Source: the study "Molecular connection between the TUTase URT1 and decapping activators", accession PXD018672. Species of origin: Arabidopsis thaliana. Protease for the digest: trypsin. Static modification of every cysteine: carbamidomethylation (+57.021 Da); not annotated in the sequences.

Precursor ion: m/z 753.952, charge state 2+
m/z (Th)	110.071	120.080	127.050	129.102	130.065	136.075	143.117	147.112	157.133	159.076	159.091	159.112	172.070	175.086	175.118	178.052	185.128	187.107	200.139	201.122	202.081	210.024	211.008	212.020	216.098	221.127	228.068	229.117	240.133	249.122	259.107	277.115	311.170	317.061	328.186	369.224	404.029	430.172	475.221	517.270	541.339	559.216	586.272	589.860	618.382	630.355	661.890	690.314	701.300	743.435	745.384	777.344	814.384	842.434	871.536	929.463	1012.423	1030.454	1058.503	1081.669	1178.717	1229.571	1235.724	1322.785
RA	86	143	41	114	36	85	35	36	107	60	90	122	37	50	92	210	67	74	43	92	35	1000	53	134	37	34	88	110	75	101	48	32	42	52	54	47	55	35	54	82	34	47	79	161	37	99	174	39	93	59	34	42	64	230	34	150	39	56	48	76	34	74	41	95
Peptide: AISGPPLKLQEVVR - 0.99
Mods: none
Molecular formula: C68H119N19O19
Explained intensity: 21%
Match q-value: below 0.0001
Labelled peaks: 175.12 = y1, 630.36 = y5, 743.44 = y6, 871.54 = y7, 1081.67 = y9, 541.34 = y9++, 1178.72 = y10, 589.86 = y10++, 1235.72 = y11, 618.38 = y11++, 1322.79 = y12, 661.89 = y12++, 185.13 = b2, 311.17 = b4-H2O, 157.13 = a2, 328.19 = internal EVV